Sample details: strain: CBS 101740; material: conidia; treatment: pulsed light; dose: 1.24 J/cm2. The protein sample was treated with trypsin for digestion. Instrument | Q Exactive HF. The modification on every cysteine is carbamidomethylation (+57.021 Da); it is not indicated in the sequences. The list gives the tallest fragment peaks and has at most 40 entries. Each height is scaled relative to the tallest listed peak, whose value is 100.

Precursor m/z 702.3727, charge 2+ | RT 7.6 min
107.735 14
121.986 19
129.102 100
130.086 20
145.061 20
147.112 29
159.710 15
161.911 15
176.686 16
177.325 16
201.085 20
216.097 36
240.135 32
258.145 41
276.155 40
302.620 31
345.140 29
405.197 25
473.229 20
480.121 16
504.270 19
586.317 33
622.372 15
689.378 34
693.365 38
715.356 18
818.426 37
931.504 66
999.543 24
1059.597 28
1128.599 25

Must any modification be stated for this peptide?
No, nothing to report.

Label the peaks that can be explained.
147.112 y1 +K | 276.155 y2 +E | 405.197 y3 +E | 504.270 y4 +V | 689.378 y6 +GK | 818.426 y7 +E | 931.504 y8 +L | 1059.597 y9 +K | 145.061 b2 +SG | 216.097 b3 +A | 345.140 b4 +E | 473.229 b5 +K | 586.317 b6 +L | 715.356 b7 +E | 999.543 b10 +GKV | 1128.599 b11 +E | 129.102 y1-H2O | 130.086 y1-NH3 | 258.145 y2-H2O | 693.365 precursor-H2O^2 | 201.085 int. AE

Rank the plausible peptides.
SGAEKLEGKVEEK
Probability: 99%

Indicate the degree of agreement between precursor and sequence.
The expected m/z is 702.3725, making the error +0.3 ppm.

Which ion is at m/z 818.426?
At m/z 818.426 the ion is y7, which denotes the last 7 residues (EGKVEEK), charge 1+.

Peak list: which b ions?
b2, b3, b4, b5, b6, b7, b10 and b11.

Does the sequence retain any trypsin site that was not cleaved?
missed=2; after K5 and K9.